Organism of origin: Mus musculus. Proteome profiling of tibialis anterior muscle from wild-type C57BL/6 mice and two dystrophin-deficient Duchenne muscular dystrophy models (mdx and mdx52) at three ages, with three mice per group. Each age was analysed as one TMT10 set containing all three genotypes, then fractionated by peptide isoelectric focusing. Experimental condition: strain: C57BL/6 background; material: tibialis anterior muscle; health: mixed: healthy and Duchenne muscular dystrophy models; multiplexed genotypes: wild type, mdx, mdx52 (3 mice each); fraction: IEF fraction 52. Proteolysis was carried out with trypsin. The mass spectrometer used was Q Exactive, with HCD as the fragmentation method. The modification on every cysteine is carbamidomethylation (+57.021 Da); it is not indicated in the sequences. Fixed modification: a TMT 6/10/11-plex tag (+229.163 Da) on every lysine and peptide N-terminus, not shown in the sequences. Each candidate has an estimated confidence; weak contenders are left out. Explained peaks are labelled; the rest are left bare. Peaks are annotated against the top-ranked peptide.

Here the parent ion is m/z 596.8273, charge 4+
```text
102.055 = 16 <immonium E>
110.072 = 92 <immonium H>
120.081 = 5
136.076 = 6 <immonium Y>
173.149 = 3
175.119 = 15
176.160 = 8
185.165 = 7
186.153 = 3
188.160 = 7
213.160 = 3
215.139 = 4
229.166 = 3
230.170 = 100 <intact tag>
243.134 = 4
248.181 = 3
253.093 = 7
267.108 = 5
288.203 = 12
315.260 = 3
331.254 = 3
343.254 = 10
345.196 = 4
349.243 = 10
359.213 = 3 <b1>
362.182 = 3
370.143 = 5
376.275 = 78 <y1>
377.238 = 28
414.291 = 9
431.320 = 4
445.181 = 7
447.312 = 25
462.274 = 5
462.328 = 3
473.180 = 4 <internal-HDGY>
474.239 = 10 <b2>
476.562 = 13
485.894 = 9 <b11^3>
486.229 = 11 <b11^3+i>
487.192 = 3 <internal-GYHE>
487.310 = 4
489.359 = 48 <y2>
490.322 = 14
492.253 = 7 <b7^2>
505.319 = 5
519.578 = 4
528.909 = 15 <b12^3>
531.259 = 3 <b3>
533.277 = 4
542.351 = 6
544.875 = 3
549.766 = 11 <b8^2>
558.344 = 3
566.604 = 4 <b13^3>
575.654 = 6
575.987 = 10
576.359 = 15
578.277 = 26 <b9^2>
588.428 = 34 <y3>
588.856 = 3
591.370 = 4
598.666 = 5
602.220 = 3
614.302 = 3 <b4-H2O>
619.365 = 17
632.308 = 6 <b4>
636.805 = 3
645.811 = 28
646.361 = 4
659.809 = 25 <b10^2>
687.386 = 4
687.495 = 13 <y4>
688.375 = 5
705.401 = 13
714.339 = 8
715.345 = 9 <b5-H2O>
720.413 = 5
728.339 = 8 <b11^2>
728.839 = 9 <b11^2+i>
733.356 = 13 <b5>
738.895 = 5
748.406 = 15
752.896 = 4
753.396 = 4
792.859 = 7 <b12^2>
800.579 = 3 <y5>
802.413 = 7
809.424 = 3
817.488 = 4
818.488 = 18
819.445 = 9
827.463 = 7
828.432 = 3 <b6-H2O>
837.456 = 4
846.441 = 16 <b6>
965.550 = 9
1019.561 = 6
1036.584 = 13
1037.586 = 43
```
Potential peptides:
1) EDGTTLHDGYHELVVLK | 99%
Modified residues: only the fixed ones
Chemical formula: C101[13C]8H172N24[15N]2O33
Monoisotopic mass: 2383.2789 Da
Share of listed intensity explained: 52%
Bonds covered: 16 of 16
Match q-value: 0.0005
Neutral mass: 2383.280 Da
Order taken from the database: none